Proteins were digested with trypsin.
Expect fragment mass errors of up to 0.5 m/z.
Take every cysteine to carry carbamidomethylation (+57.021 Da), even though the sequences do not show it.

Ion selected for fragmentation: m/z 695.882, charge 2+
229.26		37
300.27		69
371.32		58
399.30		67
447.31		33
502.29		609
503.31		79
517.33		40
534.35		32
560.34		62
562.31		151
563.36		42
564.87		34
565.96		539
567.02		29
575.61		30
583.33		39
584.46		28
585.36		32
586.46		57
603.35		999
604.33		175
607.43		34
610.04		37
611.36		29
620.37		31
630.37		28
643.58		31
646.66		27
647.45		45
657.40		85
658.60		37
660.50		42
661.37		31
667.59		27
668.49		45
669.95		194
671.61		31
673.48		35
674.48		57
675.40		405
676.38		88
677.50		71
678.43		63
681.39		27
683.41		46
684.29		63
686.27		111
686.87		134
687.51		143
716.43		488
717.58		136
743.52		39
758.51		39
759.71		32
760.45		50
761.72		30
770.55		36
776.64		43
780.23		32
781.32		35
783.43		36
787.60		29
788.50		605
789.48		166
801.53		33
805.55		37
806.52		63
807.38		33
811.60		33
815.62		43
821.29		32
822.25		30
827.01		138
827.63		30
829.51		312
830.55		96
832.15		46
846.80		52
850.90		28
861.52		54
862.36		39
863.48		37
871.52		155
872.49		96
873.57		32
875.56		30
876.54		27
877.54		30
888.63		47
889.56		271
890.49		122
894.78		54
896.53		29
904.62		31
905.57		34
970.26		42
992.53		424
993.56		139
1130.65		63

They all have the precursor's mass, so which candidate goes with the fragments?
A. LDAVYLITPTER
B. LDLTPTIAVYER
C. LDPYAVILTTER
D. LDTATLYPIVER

A
The matched b and y ions number 12 for A, 2 for B, 2 for C and 5 for D.

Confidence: firm
Marked peaks:
300.27,b3
371.32,a4
399.30,b4
502.29,y4
503.31,y4 M+1
534.35,a5
562.31,b5
563.36,b5 M+1
585.36,y5-H2O
603.35,y5
604.33,y5 M+1
657.40,b6-H2O
658.60,b6-H2O M+1
675.40,b6
676.38,b6 M+1
686.87,prec-H2O++
716.43,y6
717.58,y6 M+1
770.55,b7-H2O
788.50,b7
789.48,b7 M+1
829.51,y7
830.55,y7 M+1
871.52,b8-H2O
872.49,b8-H2O M+1
889.56,b8
890.49,b8 M+1
992.53,y8
993.56,y8 M+1